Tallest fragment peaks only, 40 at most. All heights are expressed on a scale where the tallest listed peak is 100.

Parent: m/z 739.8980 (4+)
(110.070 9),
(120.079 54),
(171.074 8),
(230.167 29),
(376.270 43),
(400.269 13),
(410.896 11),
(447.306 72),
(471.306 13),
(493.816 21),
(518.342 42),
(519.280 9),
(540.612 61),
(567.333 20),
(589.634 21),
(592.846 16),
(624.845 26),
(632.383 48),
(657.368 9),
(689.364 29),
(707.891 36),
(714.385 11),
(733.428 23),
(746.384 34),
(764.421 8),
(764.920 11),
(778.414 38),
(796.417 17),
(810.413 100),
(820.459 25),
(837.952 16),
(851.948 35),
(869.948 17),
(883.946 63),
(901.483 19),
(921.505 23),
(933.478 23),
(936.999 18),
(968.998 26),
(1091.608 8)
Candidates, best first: {"(+229.16)-AVATGK(+229.16)M(+15.99)DENQFVAVTSTNAAK(+229.16)": "secure"}
PTMs: a TMT 6/10/11-plex tag on the N-terminus, a TMT 6/10/11-plex tag on K6, oxidation on M7 and a TMT 6/10/11-plex tag on K22
Chemical formula: C119[13C]12H217N30[15N]3O41S
Monoisotopic mass: 2955.5944 Da
Matched intensity: 67%
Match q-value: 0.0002
Order not shown by the fragments: A1-V2, T4-K6
Peaks accounted for: b11++ at 810.413; y2 at 447.306; b12++ at 883.946; imm(F) at 120.079; y4 at 632.383; y1 at 376.270; y3 at 518.342; b10++ at 746.384; b9++ at 689.364; cleaved tag at 230.167; b14++ at 968.998; b8++ at 624.845; y6 at 820.459; y7 at 921.505; b13++ at 933.478; y5 at 733.428; b6++ at 493.816; b7++ at 567.333; b3 at 471.306; b2 at 400.269; y9 at 1091.608

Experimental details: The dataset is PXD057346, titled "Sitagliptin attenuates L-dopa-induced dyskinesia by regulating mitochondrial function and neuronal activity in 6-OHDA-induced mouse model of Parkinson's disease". Organism: Mus musculus. The sample: run type: fraction series; material: striatum; mixed conditions: vehicle + L-dopa and sitagliptin + L-dopa; fraction: fraction 09. The protein sample was treated with trypsin for digestion. Run on Orbitrap Exploris 240, fragmented with HCD.